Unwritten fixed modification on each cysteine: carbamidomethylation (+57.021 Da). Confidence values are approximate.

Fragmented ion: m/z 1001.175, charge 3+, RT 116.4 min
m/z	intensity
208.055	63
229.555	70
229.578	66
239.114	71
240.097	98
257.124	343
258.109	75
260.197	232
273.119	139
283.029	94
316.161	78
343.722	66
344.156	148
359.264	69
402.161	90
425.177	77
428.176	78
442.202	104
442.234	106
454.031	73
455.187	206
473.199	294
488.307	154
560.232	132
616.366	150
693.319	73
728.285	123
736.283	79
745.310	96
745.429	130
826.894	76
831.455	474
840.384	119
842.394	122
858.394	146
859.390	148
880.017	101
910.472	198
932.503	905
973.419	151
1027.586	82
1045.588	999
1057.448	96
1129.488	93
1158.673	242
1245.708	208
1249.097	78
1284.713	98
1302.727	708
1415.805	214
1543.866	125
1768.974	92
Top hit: GTNAESGQLDTAGQQQLGSILTSQQEVLK, 0.99
Mods: none
Elemental formula: C124H209N37O49
Calculated monoisotopic mass: 3000.5000 Da
Intensity explained: 81%
Bonds covered: 19 of 28
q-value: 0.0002
Protein: Lectin, mannose-binding, 1 (LMAN1, A0A671VHL7)
Precursor neutral mass: 3000.503 Da
Stretches of unproven order: G1-N3, G7-Q8, T11-Q15, S23-Q24, L28-K29
Peaks accounted for:
m/z 240.097: internal-QE-H2O
m/z 257.124: internal-QQ
m/z 258.109: internal-QE
m/z 260.197: y2+
m/z 273.119: b3+
m/z 316.161: a4+
m/z 344.156: b4+
m/z 359.264: y3+
m/z 402.161: internal-NAES
m/z 442.202: internal-GQQQ
m/z 455.187: b5-H2O+
m/z 473.199: b5+
m/z 488.307: y4+
m/z 560.232: b6+
m/z 616.366: y5+
m/z 728.285: b8-NH3+
m/z 745.310: b8+
m/z 831.455: y7+
m/z 840.384: b9-H2O+
m/z 858.394: b9+
m/z 910.472: y26+++
m/z 932.503: y8+
m/z 973.419: b10+
m/z 1027.586: y9-H2O+
m/z 1045.588: y9+
m/z 1057.448: b11-NH3+
m/z 1158.673: y10+
m/z 1245.708: y11+
m/z 1284.713: y12-H2O+
m/z 1302.727: y12+
m/z 1415.805: y13+
m/z 1543.866: y14+

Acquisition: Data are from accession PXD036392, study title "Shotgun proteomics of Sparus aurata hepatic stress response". Biological source: Sparus aurata. enzyme=trypsin. What were the spectra measured on? Q Exactive.